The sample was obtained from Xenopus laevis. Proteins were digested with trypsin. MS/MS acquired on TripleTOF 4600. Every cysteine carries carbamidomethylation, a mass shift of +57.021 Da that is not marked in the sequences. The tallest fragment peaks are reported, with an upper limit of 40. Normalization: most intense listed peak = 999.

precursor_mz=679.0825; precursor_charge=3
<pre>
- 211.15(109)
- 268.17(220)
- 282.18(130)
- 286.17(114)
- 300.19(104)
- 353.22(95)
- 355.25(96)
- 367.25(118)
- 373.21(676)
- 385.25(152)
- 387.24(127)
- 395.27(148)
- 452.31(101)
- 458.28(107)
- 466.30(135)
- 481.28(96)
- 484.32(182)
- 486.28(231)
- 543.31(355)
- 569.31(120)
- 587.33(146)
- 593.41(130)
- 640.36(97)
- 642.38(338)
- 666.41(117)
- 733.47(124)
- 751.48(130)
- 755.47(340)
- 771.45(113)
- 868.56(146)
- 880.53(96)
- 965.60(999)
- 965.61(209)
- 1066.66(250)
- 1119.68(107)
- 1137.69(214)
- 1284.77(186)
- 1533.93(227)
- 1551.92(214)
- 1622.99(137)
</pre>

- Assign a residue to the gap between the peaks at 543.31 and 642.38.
  Observed 99.07, residue mass 99.07, matched to valine (V).

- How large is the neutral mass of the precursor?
  Taking the proton mass 1.00728 off the m/z and then multiplying by 3 gives 2034.226 Da.

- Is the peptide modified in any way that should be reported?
  Negative.

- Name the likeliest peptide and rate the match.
  1) VVTIAPGLFATPLLVGLPEK (0.99)

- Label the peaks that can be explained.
  PL internal 211.15 | PGL internal 268.17 | b3-H2O 282.18 | b3 300.19 | y3 373.21 | VTIA internal 385.25 | b4-H2O 395.27 | b5-H2O 466.30 | b5 484.32 | y5 543.31 | PLLVGL internal 593.41 | y6 642.38 | b8-H2O 733.47 | b8 751.48 | y7 755.47 | y8 868.56 | b9-H2O 880.53 | y9 965.60 | y10 1066.66 | y11-H2O 1119.68 | y11 1137.69 | y12 1284.77 | y15-H2O 1533.93 | y15 1551.92

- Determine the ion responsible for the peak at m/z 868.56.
  For m/z 868.56, the assignment is y8: the last 8 residues (LLVGLPEK), charge 1+.

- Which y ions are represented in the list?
  y3, y5, y6, y7, y8, y9, y10, y11, y12 and y15.

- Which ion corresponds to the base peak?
  m/z 965.60 is identified as y9, representing the last 9 residues (PLLVGLPEK), charge 1+.